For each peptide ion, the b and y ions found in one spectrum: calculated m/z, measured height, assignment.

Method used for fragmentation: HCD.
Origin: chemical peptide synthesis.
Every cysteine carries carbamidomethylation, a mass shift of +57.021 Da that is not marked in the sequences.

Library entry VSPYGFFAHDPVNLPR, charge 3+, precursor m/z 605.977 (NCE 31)
175.119 2 y1
187.108 19 b2
272.172 8 y2
348.214 10 y6^2
385.256 3 y3
405.727 1 y7^2
474.257 14 y8^2
499.299 12 y4
509.775 6 y9^2
561.256 1 b10^2
583.309 9 y10^2
598.367 5 y5
656.844 8 y11^2
685.354 58 y12^2
695.420 100 y6
766.886 50 y13^2
772.880 1 b14^2
810.447 23 y7
815.412 41 y14^2
858.928 6 y15^2
869.419 1 b8
947.506 16 y8
1018.543 9 y9
1165.611 5 y10
1312.680 1 y11
1369.701 2 y12

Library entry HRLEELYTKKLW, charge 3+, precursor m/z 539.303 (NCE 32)
205.097 97 y1
268.651 16 b4^2
318.181 14 y2
333.172 77 b5^2
389.714 45 b6^2
419.745 34 y6^2
446.276 22 y3
476.287 18 y7^2
536.294 24 b4
574.371 24 y4
585.817 21 b9^2
649.864 47 b10^2
665.337 100 b5
675.419 49 y5
706.406 74 b11^2
778.421 75 b6
838.482 23 y6
941.484 18 b7
1170.627 12 b9

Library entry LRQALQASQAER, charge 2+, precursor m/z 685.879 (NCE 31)
175.119 100 y1
270.192 16 b2
582.372 16 b5
590.289 17 y5
661.326 47 y6
710.431 15 b6
781.468 14 b7
789.385 18 y7
902.469 20 y8
973.506 23 y9
1101.565 73 y10
1196.638 85 b11

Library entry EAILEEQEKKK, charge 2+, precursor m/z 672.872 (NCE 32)
147.113 22 y1
201.087 98 b2
275.208 20 y2
314.171 55 b3
395.227 1 y6^2
403.303 22 y3
427.255 7 b4
459.748 9 y7^2
516.290 38 y8^2
532.345 10 y4
556.298 5 b5
572.832 46 y9^2
599.819 5 b10^2
608.351 17 y10^2
660.404 18 y5
685.340 3 b6
789.446 47 y6
813.399 3 b7
918.489 89 y7
942.441 4 b8
1031.573 100 y8
1070.536 2 b9
1144.657 19 y9
1198.631 9 b10

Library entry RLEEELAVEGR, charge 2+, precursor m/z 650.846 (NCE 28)
175.119 14 y1
232.140 100 y2
270.192 4 b2
399.235 17 b3
528.278 12 b4
644.373 16 y6
657.320 18 b5
770.404 6 b6
773.415 18 y7
841.441 24 b7
902.458 23 y8
940.510 30 b8
1031.500 11 y9
1069.552 96 b9
1126.574 16 b10
1144.584 27 y10

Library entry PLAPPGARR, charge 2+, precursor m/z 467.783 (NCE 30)
175.119 19 y1
211.144 41 b2
230.143 1 y4^2
278.669 13 y5^2
282.181 22 b3
327.196 100 y6^2
362.714 39 y7^2
379.234 3 b4
419.256 10 y8^2
459.279 12 y4
476.287 1 b5
556.331 20 y5
653.384 42 y6
724.421 21 y7
760.446 4 b8
837.505 6 y8

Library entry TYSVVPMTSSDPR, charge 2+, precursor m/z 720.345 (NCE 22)
265.118 7 b2
272.172 20 y2
352.150 4 b3
445.705 4 y8^2
451.219 13 b4
495.240 2 y9^2
550.287 23 b5
561.263 2 y5
588.290 2 y11^2
662.310 1 y6
778.380 1 b7
793.351 1 y7
890.404 100 y8
989.472 15 y9
1088.541 4 y10
1168.519 5 b11
1175.573 11 y11